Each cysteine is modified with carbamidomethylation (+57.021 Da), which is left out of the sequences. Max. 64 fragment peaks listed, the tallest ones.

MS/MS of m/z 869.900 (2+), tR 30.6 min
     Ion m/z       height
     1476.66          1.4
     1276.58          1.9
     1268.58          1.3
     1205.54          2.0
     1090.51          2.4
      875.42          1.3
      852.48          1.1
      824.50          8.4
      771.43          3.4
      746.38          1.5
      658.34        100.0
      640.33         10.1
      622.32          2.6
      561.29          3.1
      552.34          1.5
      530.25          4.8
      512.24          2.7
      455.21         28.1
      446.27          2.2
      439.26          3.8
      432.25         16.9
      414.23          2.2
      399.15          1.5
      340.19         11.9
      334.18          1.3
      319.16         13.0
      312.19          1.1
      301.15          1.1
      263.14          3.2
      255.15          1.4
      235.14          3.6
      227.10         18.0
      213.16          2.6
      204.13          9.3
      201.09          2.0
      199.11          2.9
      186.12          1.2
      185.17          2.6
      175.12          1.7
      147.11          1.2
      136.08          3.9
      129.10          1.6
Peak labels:
175.12: y_1 +R
446.27: y_4 +SLA
746.38: y_7 +NAD
875.42: y_8 +E
1090.51: y_10 +SQ
1205.54: y_11 +D
1276.58: y_12 +A
1476.66: y_14 +AE
263.14: b_2 +VY
334.18: b_3 +A
235.14: a_2
136.08: immonium Y
Possible sequences:
  VYAEADSQENADSLAR	0.90
Molecular formula: C71H111N21O30; Theoretical neutral mass: 1737.7806 Da; Share of listed intensity explained: 9%; Bonds covered: 9 of 15; Protein: Phosphoacetylglucosamine mutase (PGM3, A0ABI7XB34); Organism: Felis catus; Neutral mass: 1737.785 Da

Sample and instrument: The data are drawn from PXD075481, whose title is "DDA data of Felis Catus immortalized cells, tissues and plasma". Sample origin: Felis catus. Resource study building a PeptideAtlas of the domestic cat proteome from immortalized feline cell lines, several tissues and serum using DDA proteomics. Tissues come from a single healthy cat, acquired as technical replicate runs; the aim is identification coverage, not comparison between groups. The sample: material: brain tissue; health: healthy. enzyme=trypsin. Spectra were recorded on Q Exactive HF using HCD fragmentation.